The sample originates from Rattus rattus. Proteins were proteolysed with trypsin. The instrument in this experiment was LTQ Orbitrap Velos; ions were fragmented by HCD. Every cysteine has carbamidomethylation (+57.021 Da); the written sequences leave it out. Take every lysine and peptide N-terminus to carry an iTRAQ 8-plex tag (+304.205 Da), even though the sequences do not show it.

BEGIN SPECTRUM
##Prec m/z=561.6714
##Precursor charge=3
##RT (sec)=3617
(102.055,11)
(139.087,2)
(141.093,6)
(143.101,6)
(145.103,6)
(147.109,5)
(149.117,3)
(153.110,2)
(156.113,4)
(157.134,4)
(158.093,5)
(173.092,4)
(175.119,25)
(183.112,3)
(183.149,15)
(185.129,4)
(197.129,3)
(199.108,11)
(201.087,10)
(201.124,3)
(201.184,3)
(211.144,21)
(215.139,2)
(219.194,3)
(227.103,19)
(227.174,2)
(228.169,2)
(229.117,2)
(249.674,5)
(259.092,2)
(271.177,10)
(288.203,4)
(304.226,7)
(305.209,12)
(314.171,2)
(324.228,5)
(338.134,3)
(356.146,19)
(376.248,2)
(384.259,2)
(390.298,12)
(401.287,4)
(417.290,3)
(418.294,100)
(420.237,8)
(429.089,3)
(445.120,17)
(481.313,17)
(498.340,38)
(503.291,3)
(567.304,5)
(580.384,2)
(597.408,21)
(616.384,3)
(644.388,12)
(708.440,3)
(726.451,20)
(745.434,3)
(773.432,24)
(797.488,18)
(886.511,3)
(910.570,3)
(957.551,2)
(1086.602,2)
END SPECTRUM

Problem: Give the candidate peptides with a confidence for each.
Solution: LPEELAEVPLIR
Match probability: 99%

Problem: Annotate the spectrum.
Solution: 175.119 -> y1; 288.203 -> y2; 401.287 -> y3; 498.340 -> y4; 249.674 -> y4²⁺; 597.408 -> y5; 726.451 -> y6; 797.488 -> y7; 910.570 -> y8; 418.294 -> b1; 644.388 -> b3; 773.432 -> b4; 886.511 -> b5; 957.551 -> b6; 1086.602 -> b7; 158.093 -> y1-NH3; 271.177 -> y2-NH3; 384.259 -> y3-NH3; 481.313 -> y4-NH3; 580.384 -> y5-NH3; 708.440 -> y6-H2O; 390.298 -> a1; 745.434 -> a4; 157.134 -> LA-CO internal; 173.092 -> AE-CO internal; 183.149 -> PL-CO internal; 185.129 -> LA internal; 197.129 -> VP internal; 199.108 -> PE-CO internal; 201.087 -> AE internal; 201.124 -> EV-CO internal; 211.144 -> PL internal; 227.103 -> PE internal; 227.174 -> LI internal; 229.117 -> EV internal; 259.092 -> EE internal; 314.171 -> ELA internal; 324.228 -> PLI internal; 338.134 -> PEE-H2O internal; 356.146 -> PEE internal; 102.055 -> imm. E; 305.209 -> whole tag

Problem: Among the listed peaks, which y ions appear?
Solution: y1, y2, y3, y4, y5, y6, y7 and y8.

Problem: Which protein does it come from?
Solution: Leucine rich repeats and calponin homology domain containing 3 (Lrch3, D3ZWD1, Rattus norvegicus), residues 207 to 218 (not unique: other genes encoding it, 1).

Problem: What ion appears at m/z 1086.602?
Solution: The signal at m/z 1086.602 is annotated b7: the first 7 residues (LPEELAE), charge 1+.

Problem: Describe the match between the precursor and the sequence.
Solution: That is an error of +0.1 ppm, since the calculated m/z is 561.6713.